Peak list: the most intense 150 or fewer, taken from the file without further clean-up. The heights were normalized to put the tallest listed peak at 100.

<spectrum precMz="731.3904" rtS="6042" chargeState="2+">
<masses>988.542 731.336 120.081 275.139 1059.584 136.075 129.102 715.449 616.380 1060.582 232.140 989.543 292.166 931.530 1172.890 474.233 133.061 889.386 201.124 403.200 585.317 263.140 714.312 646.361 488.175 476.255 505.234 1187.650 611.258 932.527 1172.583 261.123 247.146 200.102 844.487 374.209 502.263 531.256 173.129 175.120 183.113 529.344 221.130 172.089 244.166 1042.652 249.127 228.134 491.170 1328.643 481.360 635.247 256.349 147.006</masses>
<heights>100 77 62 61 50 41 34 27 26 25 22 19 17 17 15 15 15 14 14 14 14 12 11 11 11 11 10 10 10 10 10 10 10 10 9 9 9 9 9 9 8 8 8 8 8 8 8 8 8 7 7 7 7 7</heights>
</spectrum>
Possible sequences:
  [Formyl]-FVQAGSEVSALLGR, 0.85
Modified residues: formylation on the N-terminus
Molecular formula: C64H104N18O21
Theoretical neutral mass: 1460.7623 Da
Share of listed intensity explained: 55%
Observed mass: 1460.766 Da
Order not shown by the fragments: F1-V2, A10-L12
Peak labels: imm(F) (120.081), y1 (175.120), internal-QA (200.102), internal-VQ (228.134), y2 (232.140), a2 (247.146), b2 (275.139), b3 (403.200), b4 (474.233), y5 (529.344), b5 (531.256), y12-H2O++ (585.317), y6 (616.380), y7 (715.449), y8 (844.487), y9 (931.530), y9 isotope (932.527), y10 (988.542), y10 isotope (989.543), y11 (1059.584), y11 isotope (1060.582), y12 (1187.650)

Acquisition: Sample details: organism: Undaria pinnatifida; medium: Provasoli enriched seawater; extract: acid-extracted histones, in-gel trypsin digest; method: Orbitrap Astral, data-dependent acquisition. Enzyme used for proteolysis: trypsin. Fragmentation used: HCD.